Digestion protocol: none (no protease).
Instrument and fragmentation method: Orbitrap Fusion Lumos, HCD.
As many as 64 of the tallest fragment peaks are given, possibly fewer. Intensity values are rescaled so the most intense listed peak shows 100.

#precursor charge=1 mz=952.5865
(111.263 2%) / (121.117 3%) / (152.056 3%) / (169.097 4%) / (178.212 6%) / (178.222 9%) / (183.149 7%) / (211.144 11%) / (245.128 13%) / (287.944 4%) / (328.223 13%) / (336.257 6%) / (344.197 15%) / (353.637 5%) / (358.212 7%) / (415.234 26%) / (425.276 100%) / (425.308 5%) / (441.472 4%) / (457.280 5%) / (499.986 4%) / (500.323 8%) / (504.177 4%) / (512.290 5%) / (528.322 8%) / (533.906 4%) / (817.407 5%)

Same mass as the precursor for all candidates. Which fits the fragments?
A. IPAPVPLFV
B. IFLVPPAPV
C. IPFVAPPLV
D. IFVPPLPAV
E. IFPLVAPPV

Choice C (IPFVAPPLV).

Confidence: 95%
Peak assignments: 169.10 internal-AP, 183.15 a2, 211.14 b2, 245.13 internal-PF, 328.22 y3, 344.20 internal-PFV, 358.21 b3, 415.23 internal-PFVA, 425.28 y4, 457.28 b4, 500.32 a5, 512.29 internal-PFVAP, 528.32 b5